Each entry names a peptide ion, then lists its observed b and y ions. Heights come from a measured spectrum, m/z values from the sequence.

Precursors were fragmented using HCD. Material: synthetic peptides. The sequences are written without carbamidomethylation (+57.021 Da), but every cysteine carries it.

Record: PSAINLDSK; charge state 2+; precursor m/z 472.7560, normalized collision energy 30
147.113	529	y1+
185.092	318	b2+
234.145	559	y2+
256.129	212	b3+
349.172	137	y3+
369.213	116	b4+
462.256	89	y4+
483.256	58	b5+
576.299	247	y5+
596.340	49	b6+
689.383	203	y6+
711.367	175	b7+
760.420	436	y7+
798.399	44	b8+
847.452	999	y8+

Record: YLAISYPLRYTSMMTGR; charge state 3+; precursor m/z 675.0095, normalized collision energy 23
232.140	1	y2+
277.155	280	b2+
333.188	5	y3+
341.654	1	y6++
348.192	190	b3+
392.178	2	y7++
461.276	39	b4+
464.229	9	y4+
539.308	2	b9++
548.308	15	b5+
551.760	5	y9++
595.269	6	y5+
608.302	3	y10++
620.840	2	b10++
656.829	132	y11++
671.364	4	b11++
682.301	19	y6+
711.371	7	b6+
714.880	2	b12++
738.360	122	y12++
780.400	2	b13++
781.876	526	y13++
838.418	280	y14++
873.937	999	y15++
930.479	56	y16++
946.412	3	y8+

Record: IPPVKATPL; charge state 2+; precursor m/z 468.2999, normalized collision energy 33
132.102	89	y1+
211.144	220	b2+
229.155	544	y2+
330.202	42	y3+
354.226	47	b7++
363.231	266	y7++
402.753	108	b8++
411.758	999	y8++
529.334	110	y5+
628.403	77	y6+
707.445	106	b7+
725.456	608	y7+
822.508	184	y8+

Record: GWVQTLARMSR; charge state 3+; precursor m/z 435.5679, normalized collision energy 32
175.119	65	y1+
244.108	277	b2+
262.151	10	y2+
275.150	4	y4++
310.668	15	y5++
343.176	6	b3+
367.211	22	y6++
393.191	23	y3+
417.734	125	y7++
481.764	446	y8++
531.298	999	y9++
549.293	3	y4+
620.330	8	y5+
624.338	2	y10++
733.414	7	y6+
834.461	13	y7+
962.520	2	y8+